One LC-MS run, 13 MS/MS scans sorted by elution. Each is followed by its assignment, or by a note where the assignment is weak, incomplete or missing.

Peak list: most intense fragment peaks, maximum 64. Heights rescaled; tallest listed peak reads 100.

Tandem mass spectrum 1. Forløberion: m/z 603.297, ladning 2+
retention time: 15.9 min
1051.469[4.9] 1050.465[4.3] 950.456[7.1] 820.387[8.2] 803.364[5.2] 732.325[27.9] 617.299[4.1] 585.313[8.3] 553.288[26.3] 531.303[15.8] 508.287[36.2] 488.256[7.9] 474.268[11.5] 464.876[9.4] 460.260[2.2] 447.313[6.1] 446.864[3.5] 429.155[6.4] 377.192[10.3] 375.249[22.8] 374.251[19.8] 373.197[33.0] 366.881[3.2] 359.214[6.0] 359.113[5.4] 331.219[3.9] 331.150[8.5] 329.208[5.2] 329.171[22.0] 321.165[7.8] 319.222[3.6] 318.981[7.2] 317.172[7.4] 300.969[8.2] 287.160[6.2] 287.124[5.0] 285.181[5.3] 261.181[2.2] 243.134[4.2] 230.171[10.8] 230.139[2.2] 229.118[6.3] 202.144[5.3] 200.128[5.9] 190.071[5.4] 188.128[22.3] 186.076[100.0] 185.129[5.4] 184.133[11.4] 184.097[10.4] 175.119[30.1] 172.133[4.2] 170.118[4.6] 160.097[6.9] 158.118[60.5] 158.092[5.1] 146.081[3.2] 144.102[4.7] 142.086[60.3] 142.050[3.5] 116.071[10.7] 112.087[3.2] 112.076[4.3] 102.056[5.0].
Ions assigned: {"175.12": "y1 +R", "474.27": "y3 +AK(+100.02)", "359.21": "b1 +(+229.16)-E", "488.26": "b2 +E", "617.30": "b3 +E", "732.33": "b4 +D", "803.36": "b5 +A", "158.09": "y1-NH3", "331.22": "a1", "460.26": "a2", "102.06": "imm. E", "112.09": "imm. R-NH3", "230.17": "cleaved tag"}
Ranked matches:
1) (+229.16)-EEEDAK(+100.02)R, 0.40
2) none of these, 0.60

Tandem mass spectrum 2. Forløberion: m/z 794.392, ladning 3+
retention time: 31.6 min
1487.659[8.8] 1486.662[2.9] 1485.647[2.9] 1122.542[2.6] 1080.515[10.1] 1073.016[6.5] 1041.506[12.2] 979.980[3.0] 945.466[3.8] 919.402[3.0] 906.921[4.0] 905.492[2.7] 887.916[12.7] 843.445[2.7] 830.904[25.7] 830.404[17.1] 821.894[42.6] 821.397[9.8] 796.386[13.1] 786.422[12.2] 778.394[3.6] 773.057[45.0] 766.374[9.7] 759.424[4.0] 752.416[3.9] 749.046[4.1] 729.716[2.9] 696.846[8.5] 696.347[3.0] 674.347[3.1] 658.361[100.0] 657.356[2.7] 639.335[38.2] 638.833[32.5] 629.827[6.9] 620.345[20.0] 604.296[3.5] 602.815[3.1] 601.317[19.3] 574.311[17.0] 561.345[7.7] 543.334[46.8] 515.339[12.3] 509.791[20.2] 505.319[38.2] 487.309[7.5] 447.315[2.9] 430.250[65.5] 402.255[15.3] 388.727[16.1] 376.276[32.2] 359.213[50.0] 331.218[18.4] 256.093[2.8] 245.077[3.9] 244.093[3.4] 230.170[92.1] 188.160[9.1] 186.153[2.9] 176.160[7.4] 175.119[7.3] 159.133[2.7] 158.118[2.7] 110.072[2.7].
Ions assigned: {"376.28": "y1 +K(+229.16)", "505.32": "y2 +E", "620.35": "y3 +D", "388.73": "y4 2+ +R", "905.49": "y5 +E", "509.79": "y6 2+ +L", "574.31": "y7 2+ +E", "638.83": "y8 2+ +E", "696.35": "y9 2+ +D", "359.21": "b1 +(+229.16)-E", "430.25": "b2 +A", "543.33": "b3 +I", "658.36": "b4 +N(+0.98)", "786.42": "b5 +Q", "843.45": "b6 +G", "487.31": "y2-H2O", "759.42": "y4-NH3", "629.83": "y8-H2O 2+", "1041.51": "b8-CH4SO", "331.22": "a1", "402.26": "a2", "515.34": "a3", "773.06": "prec-CH4SO 3+", "244.09": "internal-N(+0.98)Q", "245.08": "internal-DE", "230.17": "cleaved tag", "639.34": "y8 2+ iso1"}
Ranked matches:
1) (+229.16)-EAIN(+0.98)QGM(+15.99)DEELERDEK(+229.16), 0.99

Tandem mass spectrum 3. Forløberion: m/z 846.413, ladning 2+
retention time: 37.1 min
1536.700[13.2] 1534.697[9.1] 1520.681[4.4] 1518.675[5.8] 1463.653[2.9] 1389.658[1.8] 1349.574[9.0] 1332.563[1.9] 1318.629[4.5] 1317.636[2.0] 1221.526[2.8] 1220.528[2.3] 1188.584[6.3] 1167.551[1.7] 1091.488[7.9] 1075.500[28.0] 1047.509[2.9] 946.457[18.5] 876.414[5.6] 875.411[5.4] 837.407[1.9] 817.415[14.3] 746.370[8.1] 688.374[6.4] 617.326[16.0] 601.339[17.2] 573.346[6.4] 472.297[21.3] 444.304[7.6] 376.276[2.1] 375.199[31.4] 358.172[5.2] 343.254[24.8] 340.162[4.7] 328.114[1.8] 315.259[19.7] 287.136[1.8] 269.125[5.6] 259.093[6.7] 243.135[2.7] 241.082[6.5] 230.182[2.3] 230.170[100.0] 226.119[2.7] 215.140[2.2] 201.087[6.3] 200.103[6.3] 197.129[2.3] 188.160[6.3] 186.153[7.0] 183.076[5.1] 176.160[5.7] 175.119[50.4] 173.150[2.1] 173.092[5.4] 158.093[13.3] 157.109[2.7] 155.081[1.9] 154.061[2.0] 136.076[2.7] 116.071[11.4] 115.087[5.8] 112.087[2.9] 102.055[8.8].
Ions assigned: {"175.12": "y1 +R", "375.20": "y3 +AE", "617.33": "y5 +IE", "746.37": "y6 +E", "875.41": "y7 +E", "1091.49": "y9 +SE", "1220.53": "y10 +E", "1349.57": "y11 +E", "343.25": "b1 +(+229.16)-I", "472.30": "b2 +E", "601.34": "b3 +E", "688.37": "b4 +S", "817.42": "b5 +E", "946.46": "b6 +E", "1075.50": "b7 +E", "1188.58": "b8 +I", "1317.64": "b9 +E", "157.11": "y1-H2O", "158.09": "y1-NH3", "287.14": "y2-NH3", "358.17": "y3-NH3", "315.26": "a1", "444.30": "a2", "573.35": "a3", "1047.51": "a7", "837.41": "prec-H2O 2+", "173.09": "internal-EA-CO", "183.08": "internal-EA-H2O", "201.09": "internal-EA", "215.14": "internal-EI-CO", "241.08": "internal-EE-H2O", "243.14": "internal-EI", "259.09": "internal-EE", "102.06": "imm. E", "112.09": "imm. R-NH3", "230.17": "cleaved tag", "876.41": "y7 iso1", "1221.53": "y10 iso1"}
Ranked matches:
1) (+229.16)-IEESEEEIEAER, 0.75
2) none of these, 0.25

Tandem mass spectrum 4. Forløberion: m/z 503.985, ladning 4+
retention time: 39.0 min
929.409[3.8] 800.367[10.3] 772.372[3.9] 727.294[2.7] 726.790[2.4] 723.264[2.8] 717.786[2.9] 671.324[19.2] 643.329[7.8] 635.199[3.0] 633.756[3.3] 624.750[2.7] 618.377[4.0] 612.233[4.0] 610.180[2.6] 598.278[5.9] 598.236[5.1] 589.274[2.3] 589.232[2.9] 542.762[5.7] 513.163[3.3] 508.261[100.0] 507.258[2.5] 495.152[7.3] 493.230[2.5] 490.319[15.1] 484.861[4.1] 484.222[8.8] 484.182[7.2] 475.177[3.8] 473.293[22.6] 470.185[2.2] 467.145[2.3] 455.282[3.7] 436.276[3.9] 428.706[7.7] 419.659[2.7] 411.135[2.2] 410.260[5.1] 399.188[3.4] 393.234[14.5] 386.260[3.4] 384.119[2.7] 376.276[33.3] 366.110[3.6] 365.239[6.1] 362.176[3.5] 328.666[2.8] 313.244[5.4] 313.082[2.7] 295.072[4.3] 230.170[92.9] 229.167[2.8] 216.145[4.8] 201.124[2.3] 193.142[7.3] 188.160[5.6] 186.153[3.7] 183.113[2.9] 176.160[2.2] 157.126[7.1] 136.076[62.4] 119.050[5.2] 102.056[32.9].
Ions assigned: {"376.28": "y1 +K(+229.16)", "490.32": "y2 +N", "618.38": "y4 +GA", "428.71": "y6 2+ +AE(+37.95)", "493.23": "y7 2+ +E", "542.76": "y8 2+ +V", "393.23": "b1 +(+229.16)-Y", "508.26": "b2 +D", "671.32": "b3 +Y", "800.37": "b4 +E", "929.41": "b5 +E", "473.29": "y2-NH3", "484.22": "y7-H2O 2+", "598.28": "y9-H2O 2+", "365.24": "a1", "643.33": "a3", "772.37": "a4", "467.15": "internal-VEAE(+37.95)", "102.06": "imm. E", "136.08": "imm. Y", "230.17": "cleaved tag"}
Ranked matches:
1) (+229.16)-YDYEEVEAEGANK(+229.16) plus a calcium ion in place of two protons (+37.947 Da), site not determined, 0.90

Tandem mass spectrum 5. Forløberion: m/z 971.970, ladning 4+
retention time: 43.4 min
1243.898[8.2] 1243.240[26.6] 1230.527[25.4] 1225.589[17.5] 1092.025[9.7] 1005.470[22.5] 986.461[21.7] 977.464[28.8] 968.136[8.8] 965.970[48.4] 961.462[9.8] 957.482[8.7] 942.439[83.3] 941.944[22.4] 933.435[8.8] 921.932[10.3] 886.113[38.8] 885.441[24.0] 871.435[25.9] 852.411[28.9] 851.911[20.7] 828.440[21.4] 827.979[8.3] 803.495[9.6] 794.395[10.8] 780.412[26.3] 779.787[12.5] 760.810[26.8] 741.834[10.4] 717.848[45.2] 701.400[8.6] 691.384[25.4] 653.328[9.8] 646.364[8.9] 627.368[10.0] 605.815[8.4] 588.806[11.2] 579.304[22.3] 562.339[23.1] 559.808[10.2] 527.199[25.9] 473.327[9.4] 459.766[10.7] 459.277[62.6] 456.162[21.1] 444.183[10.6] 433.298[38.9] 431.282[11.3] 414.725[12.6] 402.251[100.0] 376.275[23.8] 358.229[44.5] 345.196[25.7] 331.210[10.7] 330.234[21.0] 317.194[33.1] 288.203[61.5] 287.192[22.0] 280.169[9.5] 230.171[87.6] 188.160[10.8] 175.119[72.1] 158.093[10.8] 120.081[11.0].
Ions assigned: {"175.12": "y1 +R", "317.19": "y3 +AA", "803.50": "y5 +K(+229.16)E", "402.25": "y5 2+", "459.77": "y6 2+ +D", "588.81": "y8 2+ +EE", "653.33": "y9 2+ +E", "717.85": "y10 2+ +E", "977.46": "y15 2+", "885.44": "y19 3+", "287.19": "b1 +(+229.16)-G", "358.23": "b2 +A", "459.28": "b3 +T", "627.37": "b5 +PA", "871.44": "b7 +ED", "986.46": "b8 +D", "1230.53": "b10 +ED", "794.40": "b11 2+ +K(+229.16)", "851.91": "b12 2+ +D", "965.97": "b14 2+ +ID", "1225.59": "b19 2+", "158.09": "y1-NH3", "330.23": "a2", "431.28": "a3", "701.40": "internal-DK(+229.16)DI", "120.08": "imm. F", "230.17": "cleaved tag", "852.41": "b12 2+ iso1"}
Ranked matches:
1) (+229.16)-GATPAEDDEDK(+229.16)DIDLFGSDEEEEDK(+229.16)EAAR isolated at M+1, 0.99

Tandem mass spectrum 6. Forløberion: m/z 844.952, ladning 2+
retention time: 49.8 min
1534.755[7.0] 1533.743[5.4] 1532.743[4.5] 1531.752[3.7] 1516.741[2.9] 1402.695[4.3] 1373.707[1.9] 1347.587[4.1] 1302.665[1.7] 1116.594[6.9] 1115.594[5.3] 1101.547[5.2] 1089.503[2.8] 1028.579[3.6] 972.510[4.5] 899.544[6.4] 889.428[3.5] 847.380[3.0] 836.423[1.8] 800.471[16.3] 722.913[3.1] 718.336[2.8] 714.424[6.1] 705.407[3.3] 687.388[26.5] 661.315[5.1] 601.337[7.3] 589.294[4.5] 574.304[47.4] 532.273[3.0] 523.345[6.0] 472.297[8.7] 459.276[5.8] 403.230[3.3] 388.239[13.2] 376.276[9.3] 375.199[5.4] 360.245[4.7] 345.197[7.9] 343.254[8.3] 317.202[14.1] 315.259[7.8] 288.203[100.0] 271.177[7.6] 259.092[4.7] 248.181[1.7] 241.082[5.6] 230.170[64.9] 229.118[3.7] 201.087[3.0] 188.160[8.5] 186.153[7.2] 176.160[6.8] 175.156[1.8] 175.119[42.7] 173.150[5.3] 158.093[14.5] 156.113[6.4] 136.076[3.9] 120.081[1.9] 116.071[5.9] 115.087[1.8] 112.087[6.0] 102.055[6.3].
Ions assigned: {"175.12": "y1 +R", "288.20": "y2 +L", "403.23": "y3 +D", "532.27": "y4 +E", "661.32": "y5 +E", "889.43": "y7 +VE", "1115.59": "y9 +LI", "317.20": "b1 +(+229.16)-S", "388.24": "b2 +A", "459.28": "b3 +A", "574.30": "b4 +N(+0.98)", "687.39": "b5 +L", "800.47": "b6 +I", "899.54": "b7 +V", "1028.58": "b8 +E", "158.09": "y1-NH3", "271.18": "y2-NH3", "360.25": "a2", "229.12": "internal-N(+0.98)L", "241.08": "internal-EE-H2O", "259.09": "internal-EE", "102.06": "imm. E", "112.09": "imm. R-NH3", "230.17": "cleaved tag", "1116.59": "y9 iso1"}
Ranked matches:
1) (+229.16)-SAAN(+0.98)LIVEEEDLR, 0.99

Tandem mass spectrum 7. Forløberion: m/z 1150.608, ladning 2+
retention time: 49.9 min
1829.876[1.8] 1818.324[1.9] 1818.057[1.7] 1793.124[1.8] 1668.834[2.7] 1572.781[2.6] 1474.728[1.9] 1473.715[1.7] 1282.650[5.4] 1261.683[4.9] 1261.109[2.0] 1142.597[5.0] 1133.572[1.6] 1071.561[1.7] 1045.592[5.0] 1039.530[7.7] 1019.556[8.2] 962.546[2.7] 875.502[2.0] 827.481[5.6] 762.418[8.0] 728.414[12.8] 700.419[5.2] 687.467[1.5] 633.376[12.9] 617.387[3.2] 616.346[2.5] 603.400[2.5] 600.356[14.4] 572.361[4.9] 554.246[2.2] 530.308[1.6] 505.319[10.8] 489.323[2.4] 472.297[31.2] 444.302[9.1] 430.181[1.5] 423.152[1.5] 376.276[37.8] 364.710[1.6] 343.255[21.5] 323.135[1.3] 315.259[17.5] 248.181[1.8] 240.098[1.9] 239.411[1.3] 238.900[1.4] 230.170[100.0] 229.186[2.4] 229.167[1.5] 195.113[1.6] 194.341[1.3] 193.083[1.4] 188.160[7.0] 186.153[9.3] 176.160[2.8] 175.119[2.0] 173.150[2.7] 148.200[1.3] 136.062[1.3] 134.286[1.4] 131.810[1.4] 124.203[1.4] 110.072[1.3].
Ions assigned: {"376.28": "y1 +K(+229.16)", "505.32": "y2 +E", "633.38": "y3 +Q", "762.42": "y4 +E", "875.50": "y5 +L", "1019.56": "y7 +GS", "1261.68": "y9 +LE", "1473.72": "y11 +D(-18.01)D", "1572.78": "y12 +V", "343.26": "b1 +(+229.16)-L", "472.30": "b2 +E", "600.36": "b3 +Q", "728.41": "b4 +Q", "827.48": "b5 +V", "1039.53": "b7 +D(-18.01)D", "616.35": "y3-NH3", "315.26": "a1", "444.30": "a2", "572.36": "a3", "700.42": "a4", "230.17": "cleaved tag", "1474.73": "y11 iso1"}
Ranked matches:
1) (+229.16)-LEQQVD(-18.01)DLEGSLEQEK(+229.16), 0.50
2) (+229.16)-LEQQVDD(-18.01)LEGSLEQEK(+229.16), 0.40

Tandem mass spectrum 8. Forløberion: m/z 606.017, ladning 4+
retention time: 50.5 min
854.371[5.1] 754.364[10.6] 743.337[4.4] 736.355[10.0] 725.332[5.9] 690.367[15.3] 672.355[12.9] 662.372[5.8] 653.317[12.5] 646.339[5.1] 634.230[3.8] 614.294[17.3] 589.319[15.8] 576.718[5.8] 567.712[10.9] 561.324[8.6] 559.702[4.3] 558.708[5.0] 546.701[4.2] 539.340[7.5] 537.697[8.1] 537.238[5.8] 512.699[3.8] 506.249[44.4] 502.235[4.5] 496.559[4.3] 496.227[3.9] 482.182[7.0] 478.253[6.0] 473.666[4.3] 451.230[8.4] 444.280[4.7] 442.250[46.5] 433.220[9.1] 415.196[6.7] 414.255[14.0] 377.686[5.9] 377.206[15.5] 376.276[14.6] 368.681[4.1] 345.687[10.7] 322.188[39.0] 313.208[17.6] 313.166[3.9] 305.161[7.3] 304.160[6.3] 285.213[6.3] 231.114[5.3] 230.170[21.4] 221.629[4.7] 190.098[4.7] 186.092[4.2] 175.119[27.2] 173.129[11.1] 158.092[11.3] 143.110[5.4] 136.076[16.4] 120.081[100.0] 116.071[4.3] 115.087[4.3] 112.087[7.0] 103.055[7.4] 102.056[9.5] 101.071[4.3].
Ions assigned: {"175.12": "y1 +R", "322.19": "y2 +F", "451.23": "y3 +E", "614.29": "y4 +Y", "743.34": "y5 +E", "576.72": "y8 2+ +E(+37.95)NQ", "634.23": "y9 2+ +D", "377.21": "b1 +(+229.16)-M(+15.99)", "506.25": "b2 +E", "653.32": "b3 +F", "754.36": "b4 +T", "158.09": "y1-NH3", "305.16": "y2-NH3", "433.22": "y3-H2O", "725.33": "y5-H2O", "854.37": "y6-NH3", "567.71": "y8-H2O 2+", "442.25": "b2-CH4SO", "589.32": "b3-CH4SO", "690.37": "b4-CH4SO", "736.36": "b4-H2O", "478.25": "a2", "101.07": "imm. Q", "102.06": "imm. E", "112.09": "imm. R-NH3", "120.08": "imm. F", "136.08": "imm. Y", "230.17": "cleaved tag"}
Ranked matches:
1) (+229.16)-M(+15.99)EFTVTSLDENQEYEFR and a calcium ion in place of two protons (+37.947 Da), position not fixed by the fragments, 0.90

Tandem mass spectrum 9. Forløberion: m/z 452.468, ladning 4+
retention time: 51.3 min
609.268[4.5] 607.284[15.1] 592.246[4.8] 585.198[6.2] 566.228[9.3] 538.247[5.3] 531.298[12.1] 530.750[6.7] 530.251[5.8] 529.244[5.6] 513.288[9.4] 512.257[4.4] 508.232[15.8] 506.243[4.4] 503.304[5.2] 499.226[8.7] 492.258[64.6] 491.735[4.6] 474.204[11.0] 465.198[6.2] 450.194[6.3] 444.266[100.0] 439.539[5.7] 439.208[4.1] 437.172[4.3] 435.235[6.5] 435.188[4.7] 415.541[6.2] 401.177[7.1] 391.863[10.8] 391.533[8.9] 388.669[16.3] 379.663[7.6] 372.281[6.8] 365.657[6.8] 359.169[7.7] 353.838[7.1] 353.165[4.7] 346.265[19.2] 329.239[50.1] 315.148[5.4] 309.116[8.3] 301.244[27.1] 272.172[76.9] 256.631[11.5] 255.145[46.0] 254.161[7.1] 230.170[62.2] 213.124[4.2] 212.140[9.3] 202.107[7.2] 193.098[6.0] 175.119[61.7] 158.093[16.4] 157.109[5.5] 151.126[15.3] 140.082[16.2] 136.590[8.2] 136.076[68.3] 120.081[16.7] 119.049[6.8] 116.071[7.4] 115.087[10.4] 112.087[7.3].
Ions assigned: {"175.12": "y1 +R", "272.17": "y2 +P", "136.59": "y2 2+", "435.24": "y3 +Y", "492.26": "y4 +G", "379.66": "y6 2+ +ID(+37.95)", "538.25": "y9 2+ +GFL", "329.24": "b1 +(+229.16)-V", "444.27": "b2 +D", "531.30": "b3 +S", "157.11": "y1-H2O", "158.09": "y1-NH3", "254.16": "y2-H2O", "255.15": "y2-NH3", "529.24": "y9-H2O 2+", "513.29": "b3-H2O", "301.24": "a1", "503.30": "a3", "437.17": "internal-LID(+37.95)G", "112.09": "imm. R-NH3", "120.08": "imm. F", "136.08": "imm. Y", "230.17": "cleaved tag"}
Ranked matches:
1) (+229.16)-VDSSNGFLIDGYPR and a calcium ion in place of two protons (+37.947 Da), position not fixed by the fragments, 0.90

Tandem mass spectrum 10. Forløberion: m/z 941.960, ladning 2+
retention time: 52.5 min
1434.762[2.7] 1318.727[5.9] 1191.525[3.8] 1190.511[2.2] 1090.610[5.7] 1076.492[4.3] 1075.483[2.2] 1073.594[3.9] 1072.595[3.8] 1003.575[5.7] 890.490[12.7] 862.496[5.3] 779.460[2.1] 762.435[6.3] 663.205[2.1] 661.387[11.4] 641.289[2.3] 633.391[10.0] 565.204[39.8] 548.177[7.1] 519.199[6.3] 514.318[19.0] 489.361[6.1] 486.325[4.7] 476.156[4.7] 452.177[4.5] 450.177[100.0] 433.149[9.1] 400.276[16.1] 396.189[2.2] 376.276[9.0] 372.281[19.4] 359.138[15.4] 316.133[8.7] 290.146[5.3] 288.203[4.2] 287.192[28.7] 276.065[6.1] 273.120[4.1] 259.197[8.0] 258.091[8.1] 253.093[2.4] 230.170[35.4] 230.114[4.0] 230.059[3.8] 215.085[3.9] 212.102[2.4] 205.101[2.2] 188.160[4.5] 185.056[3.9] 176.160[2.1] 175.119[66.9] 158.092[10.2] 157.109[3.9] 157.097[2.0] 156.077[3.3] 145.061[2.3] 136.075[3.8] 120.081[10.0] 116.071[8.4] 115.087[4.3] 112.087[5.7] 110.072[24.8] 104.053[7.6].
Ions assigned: {"175.12": "y1 +R", "290.15": "y2 +D", "450.18": "y3 +C(+57.02)", "565.20": "y4 +N(+0.98)", "287.19": "b1 +(+229.16)-G", "400.28": "b2 +I", "514.32": "b3 +N", "661.39": "b4 +F", "762.44": "b5 +T", "890.49": "b6 +Q", "1003.58": "b7 +L", "1090.61": "b8 +S", "1318.73": "b10 +ID", "157.11": "y1-H2O", "158.09": "y1-NH3", "273.12": "y2-NH3", "433.15": "y3-NH3", "548.18": "y4-NH3", "663.21": "y5-NH3", "1072.60": "b8-H2O", "259.20": "a1", "372.28": "a2", "486.33": "a3", "633.39": "a4", "862.50": "a6", "212.10": "internal-TQ-H2O", "230.11": "internal-TQ", "276.07": "internal-N(+0.98)C(+57.02)", "112.09": "imm. R-NH3", "120.08": "imm. F", "230.17": "cleaved tag", "1073.59": "b8-H2O iso1"}
Ranked matches:
1) (+229.16)-GINFTQLSIDN(+0.98)C(+57.02)DR, 0.99

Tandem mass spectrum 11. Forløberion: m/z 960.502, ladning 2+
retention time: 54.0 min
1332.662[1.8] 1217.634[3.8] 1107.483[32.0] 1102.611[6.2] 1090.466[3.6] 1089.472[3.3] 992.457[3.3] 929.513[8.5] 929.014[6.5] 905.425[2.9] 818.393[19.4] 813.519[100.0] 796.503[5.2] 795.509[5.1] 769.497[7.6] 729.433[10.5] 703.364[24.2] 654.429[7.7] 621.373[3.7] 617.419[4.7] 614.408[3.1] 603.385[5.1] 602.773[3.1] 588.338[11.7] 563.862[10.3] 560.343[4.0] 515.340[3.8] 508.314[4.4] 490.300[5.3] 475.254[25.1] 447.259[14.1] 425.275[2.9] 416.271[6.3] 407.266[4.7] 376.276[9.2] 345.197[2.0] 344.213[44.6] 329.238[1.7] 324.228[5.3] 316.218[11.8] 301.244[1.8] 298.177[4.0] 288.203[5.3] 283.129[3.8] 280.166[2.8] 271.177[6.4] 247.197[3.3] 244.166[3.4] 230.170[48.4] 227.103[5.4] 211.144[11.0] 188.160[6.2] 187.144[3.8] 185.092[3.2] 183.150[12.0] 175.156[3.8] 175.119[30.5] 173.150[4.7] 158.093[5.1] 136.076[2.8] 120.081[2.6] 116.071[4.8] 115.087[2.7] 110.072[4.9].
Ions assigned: {"175.12": "y1 +R", "288.20": "y2 +I", "490.30": "y4 +TT", "603.39": "y5 +L", "813.52": "y7 +PI", "407.27": "y7 2+", "1102.61": "y10 +SSD", "1217.63": "y11 +D", "1332.66": "y12 +D", "344.21": "b1 +(+229.16)-N", "475.25": "b2 +M", "588.34": "b3 +L", "703.36": "b4 +D", "818.39": "b5 +D", "905.43": "b6 +S", "992.46": "b7 +S", "1107.48": "b8 +D", "158.09": "y1-NH3", "271.18": "y2-NH3", "795.51": "y7-H2O", "1089.47": "b8-H2O", "1090.47": "b8-NH3", "316.22": "a1", "447.26": "a2", "560.34": "a3", "183.15": "internal-PI-CO", "211.14": "internal-PI", "324.23": "internal-PIL", "425.28": "internal-PILT", "230.17": "cleaved tag"}
Ranked matches:
1) (+229.16)-NMLDDSSDPILTTIR, 0.99

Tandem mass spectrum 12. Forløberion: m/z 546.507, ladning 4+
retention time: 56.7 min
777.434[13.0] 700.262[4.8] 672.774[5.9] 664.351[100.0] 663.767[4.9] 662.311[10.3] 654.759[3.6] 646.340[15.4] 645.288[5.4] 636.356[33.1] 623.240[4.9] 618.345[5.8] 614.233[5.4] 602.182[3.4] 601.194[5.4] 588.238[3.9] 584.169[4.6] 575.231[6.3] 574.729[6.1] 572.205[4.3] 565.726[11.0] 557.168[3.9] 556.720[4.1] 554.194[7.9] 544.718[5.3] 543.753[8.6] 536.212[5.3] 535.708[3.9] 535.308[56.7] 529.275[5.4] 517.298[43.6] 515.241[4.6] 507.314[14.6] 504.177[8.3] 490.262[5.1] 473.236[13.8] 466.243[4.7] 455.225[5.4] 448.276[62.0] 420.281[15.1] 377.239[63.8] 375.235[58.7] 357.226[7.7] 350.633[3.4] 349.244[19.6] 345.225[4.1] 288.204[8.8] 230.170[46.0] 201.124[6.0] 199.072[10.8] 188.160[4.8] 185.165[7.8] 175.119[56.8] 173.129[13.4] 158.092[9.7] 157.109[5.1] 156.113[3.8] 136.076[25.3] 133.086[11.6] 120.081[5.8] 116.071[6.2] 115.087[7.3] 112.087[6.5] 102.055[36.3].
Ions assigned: {"175.12": "y1 +R", "288.20": "y2 +I", "375.24": "y3 +S", "490.26": "y4 +D", "700.26": "y6 +D(+37.95)G", "350.63": "y6 2+", "377.24": "b1 +(+229.16)-F", "448.28": "b2 +A", "535.31": "b3 +S", "664.35": "b4 +E", "777.43": "b5 +I", "157.11": "y1-H2O", "158.09": "y1-NH3", "357.23": "y3-H2O", "473.24": "y4-NH3", "529.28": "y5-H2O", "517.30": "b3-H2O", "646.34": "b4-H2O", "349.24": "a1", "420.28": "a2", "507.31": "a3", "636.36": "a4", "173.13": "internal-TV-CO", "201.12": "internal-TV", "102.06": "imm. E", "112.09": "imm. R-NH3", "120.08": "imm. F", "136.08": "imm. Y", "230.17": "cleaved tag"}
Ranked matches:
1) (+229.16)-FASEIVDTVYEDGDSIR and a calcium ion in place of two protons (+37.947 Da), position not fixed by the fragments, 0.90

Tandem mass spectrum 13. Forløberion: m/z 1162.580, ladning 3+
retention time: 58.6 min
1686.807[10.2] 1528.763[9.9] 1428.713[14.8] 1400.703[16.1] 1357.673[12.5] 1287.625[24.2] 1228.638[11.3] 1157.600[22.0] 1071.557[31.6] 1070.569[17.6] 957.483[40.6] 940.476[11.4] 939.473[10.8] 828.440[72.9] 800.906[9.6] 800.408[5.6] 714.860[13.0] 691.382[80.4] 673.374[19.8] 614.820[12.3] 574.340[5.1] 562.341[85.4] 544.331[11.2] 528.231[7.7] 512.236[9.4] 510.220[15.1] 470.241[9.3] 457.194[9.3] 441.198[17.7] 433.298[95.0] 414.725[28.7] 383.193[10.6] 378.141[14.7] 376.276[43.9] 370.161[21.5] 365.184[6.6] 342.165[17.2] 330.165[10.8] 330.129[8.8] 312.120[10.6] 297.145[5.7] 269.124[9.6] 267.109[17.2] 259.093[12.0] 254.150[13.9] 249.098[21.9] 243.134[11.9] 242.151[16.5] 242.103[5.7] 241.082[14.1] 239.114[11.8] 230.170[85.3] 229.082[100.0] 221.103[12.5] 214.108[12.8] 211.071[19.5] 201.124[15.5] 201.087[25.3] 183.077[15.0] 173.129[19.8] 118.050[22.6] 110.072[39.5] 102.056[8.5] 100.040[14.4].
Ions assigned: {"376.28": "y1 +K(+229.16)", "433.30": "y2 +G", "562.34": "y3 +E", "691.38": "y4 +E", "828.44": "y5 +H", "414.73": "y5 2+", "957.48": "y6 +E", "1070.57": "y7 +L", "1157.60": "y8 +S", "1228.64": "y9 +A", "614.82": "y9 2+", "1357.67": "y10 +E", "1428.71": "y11 +A", "714.86": "y11 2+", "1071.56": "b6", "1287.63": "b8 +SE", "1400.70": "b9 +L", "1528.76": "b10 +Q", "800.41": "b11 2+ +A", "544.33": "y3-H2O", "673.37": "y4-H2O", "939.47": "y6-H2O", "470.24": "y6-H2O 2+", "173.13": "internal-SL-CO", "183.08": "internal-EA-H2O", "201.09": "internal-EA", "201.12": "internal-SL", "239.11": "internal-EH-CO", "241.08": "internal-EE-H2O", "242.15": "internal-LQ", "243.13": "internal-EL", "249.10": "internal-EH-H2O", "259.09": "internal-EE", "267.11": "internal-EH", "312.12": "internal-EEA-H2O", "330.13": "internal-EEA", "330.17": "internal-SEL", "102.06": "imm. E", "110.07": "imm. H", "230.17": "cleaved tag", "800.91": "b11 2+ iso1", "940.48": "y6-H2O iso1"}
Ranked matches:
1) (+229.16)-QIDQEK(+100.02)SELQASLEEAEASLEHEEGK(+229.16), 0.90

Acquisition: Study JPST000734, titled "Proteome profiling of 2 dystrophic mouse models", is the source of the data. Source species: Mus musculus. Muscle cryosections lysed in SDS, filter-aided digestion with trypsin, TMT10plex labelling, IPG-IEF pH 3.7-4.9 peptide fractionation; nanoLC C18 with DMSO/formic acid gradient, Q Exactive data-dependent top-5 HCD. Experimental condition: strain: C57BL/6 background; material: tibialis anterior muscle; health: mixed: healthy and Duchenne muscular dystrophy models; time: 80 weeks of age; multiplexed genotypes: wild type, mdx, mdx52 (3 mice each); fraction: IEF fraction 07. Proteolysis: trypsin. Spectra were acquired by HCD fragmentation; the instrument was Q Exactive.